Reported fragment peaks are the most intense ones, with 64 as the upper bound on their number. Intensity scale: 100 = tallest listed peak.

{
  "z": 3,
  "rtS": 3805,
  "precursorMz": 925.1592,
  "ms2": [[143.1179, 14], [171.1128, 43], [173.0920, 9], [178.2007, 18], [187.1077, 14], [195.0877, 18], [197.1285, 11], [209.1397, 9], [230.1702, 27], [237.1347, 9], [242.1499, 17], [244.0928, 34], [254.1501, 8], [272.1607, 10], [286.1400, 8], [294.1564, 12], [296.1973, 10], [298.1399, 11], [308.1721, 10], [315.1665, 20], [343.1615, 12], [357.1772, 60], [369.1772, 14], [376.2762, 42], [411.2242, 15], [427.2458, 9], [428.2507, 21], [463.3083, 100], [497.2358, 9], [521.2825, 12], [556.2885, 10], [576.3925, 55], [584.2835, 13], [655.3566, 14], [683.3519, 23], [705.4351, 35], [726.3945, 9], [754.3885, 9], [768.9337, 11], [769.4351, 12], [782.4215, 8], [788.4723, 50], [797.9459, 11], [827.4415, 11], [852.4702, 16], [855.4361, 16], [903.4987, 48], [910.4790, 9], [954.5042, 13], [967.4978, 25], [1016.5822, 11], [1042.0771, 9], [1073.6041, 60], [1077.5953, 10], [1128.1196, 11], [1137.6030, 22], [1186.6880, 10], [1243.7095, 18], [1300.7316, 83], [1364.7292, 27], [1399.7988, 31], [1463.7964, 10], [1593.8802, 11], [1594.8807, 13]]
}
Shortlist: {"LGADVTAVEFLGHVGGIGIDM[+15.9949]EISK[+229.1629]": "99%"}
Elemental formula: C120[13C]4H202N29[15N]O39S
Theoretical neutral mass: 2772.4571 Da
Mass error: -0.5 ppm
Explained intensity: 69%
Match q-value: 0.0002
Taxon: Mus musculus
Precursor neutral mass: 2772.456 Da
Residues the ladder does not order: L1-G2, V5-H13, G15-I17, G18-I19
Labelled peaks:
ion	m/z
y1	376.2762
y2	463.3083
y3	576.3925
y4	705.4351
y5	852.4702
y6	967.4978
y8	1137.6030
y11	1364.7292
y12	1463.7964
b2	171.1128
b3	242.1499
b4	357.1772
y5-64	788.4723
y6-64	903.4987
y7-64	1016.5822
y8-64	1073.6041
y9-64	1186.6880
y10-64	1243.7095
y11-64	1300.7316
y12-64	1399.7988
y14-64	1593.8802
a2	143.1179
GAD internal	244.0928
VTA-18 internal	254.1501
VTA internal	272.1607
ADV internal	286.1400
GHV internal	294.1564
LGH internal	308.1721
GADV internal	343.1615
tag ion	230.1702
y14-64 isotope	1594.8807

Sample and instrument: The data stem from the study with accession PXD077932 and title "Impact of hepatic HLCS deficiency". This one is from Mus musculus. Proteins were proteolysed with trypsin. Fragment spectra were generated by HCD and measured on Orbitrap Fusion Lumos.